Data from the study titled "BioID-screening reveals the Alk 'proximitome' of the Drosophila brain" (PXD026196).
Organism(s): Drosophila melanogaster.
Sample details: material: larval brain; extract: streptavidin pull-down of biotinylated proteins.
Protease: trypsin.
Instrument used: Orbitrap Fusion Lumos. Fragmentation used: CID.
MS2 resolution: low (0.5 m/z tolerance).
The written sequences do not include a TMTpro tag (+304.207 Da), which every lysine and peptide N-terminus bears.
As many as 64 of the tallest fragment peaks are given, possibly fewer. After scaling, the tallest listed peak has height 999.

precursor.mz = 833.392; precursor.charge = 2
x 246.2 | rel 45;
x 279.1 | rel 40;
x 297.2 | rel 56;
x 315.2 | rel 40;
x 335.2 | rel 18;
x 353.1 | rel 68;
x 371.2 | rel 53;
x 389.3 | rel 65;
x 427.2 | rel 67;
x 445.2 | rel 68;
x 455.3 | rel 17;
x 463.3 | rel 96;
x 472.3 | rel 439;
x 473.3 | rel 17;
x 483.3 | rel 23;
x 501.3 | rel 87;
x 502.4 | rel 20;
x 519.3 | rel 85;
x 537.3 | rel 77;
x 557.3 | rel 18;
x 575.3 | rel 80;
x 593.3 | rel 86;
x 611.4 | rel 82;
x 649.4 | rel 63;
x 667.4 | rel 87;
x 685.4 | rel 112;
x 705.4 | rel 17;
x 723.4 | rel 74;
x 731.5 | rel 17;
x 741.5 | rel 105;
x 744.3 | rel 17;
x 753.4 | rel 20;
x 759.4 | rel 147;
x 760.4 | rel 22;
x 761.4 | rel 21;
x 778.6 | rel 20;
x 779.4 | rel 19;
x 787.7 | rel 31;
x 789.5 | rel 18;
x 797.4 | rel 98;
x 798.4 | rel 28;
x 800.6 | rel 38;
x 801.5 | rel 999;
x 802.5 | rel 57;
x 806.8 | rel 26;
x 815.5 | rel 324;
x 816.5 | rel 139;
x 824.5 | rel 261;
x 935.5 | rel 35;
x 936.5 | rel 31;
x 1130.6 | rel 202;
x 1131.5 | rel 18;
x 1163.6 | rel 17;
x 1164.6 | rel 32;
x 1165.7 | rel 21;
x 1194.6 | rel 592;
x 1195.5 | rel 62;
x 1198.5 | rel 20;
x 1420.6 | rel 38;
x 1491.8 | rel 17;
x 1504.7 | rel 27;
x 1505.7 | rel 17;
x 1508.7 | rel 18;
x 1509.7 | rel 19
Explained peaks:
* 246.2 = y2
* 472.3 = y4
* 1194.6 = b7
* 1420.6 = b9
* 824.5 = prec-H2O^2+
* 473.3 = y4 isotope
* 1195.5 = b7 isotope
Leading candidate: YM(+15.99)ETYADPEAR, 0.90
Modifications: oxidation on M2 | Elemental formula: C66[13C]7H109N15[15N]2O25S | Explained intensity: 26% | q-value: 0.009 | Protein match: Acetyl-CoA carboxylase, isoform A (Acc, A1Z784) | Location: 2235-2245 | Species: Drosophila melanogaster | Stretches of unproven order: Y1-D7, P8-E9, A10-R11